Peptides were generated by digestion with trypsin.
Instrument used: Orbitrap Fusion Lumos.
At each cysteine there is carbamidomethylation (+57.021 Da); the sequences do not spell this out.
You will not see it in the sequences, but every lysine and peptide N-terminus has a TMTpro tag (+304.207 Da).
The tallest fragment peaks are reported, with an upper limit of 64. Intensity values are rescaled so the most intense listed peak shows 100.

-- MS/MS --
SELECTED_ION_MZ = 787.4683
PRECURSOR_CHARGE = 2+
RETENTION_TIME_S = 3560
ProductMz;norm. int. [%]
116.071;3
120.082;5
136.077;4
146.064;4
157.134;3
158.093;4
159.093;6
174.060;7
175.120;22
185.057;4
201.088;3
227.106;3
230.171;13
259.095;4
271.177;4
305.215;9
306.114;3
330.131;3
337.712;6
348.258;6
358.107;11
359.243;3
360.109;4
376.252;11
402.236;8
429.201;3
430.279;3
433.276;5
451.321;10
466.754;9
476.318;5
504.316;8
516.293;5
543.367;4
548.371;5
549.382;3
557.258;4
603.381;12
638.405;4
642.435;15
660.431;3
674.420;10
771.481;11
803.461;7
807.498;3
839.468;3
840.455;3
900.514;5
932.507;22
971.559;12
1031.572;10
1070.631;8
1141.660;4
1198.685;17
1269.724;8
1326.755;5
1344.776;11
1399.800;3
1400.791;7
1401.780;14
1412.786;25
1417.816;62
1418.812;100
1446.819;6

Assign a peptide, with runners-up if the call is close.
AGAVAEEVLAAIR
Probability correct: 0.99

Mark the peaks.
| m/z | ion |
|---|---|
| 175.120 | y1 |
| 359.243 | y3 |
| 430.279 | y4 |
| 543.367 | y5 |
| 642.435 | y6 |
| 771.481 | y7 |
| 900.514 | y8 |
| 971.559 | y9 |
| 1070.631 | y10 |
| 1141.660 | y11 |
| 1198.685 | y12 |
| 376.252 | b1 |
| 433.276 | b2 |
| 504.316 | b3 |
| 603.381 | b4 |
| 674.420 | b5 |
| 803.461 | b6 |
| 932.507 | b7 |
| 1031.572 | b8 |
| 1399.800 | b12 |
| 158.093 | y1-NH3 |
| 271.177 | y2-NH3 |
| 348.258 | a1 |
| 476.318 | a3 |
| 330.131 | internal AEE |
| 429.201 | internal VAEE |
| 305.215 | tag ion |

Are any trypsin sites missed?
No site was missed.

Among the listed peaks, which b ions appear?
b1, b2, b3, b4, b5, b6, b7, b8 and b12.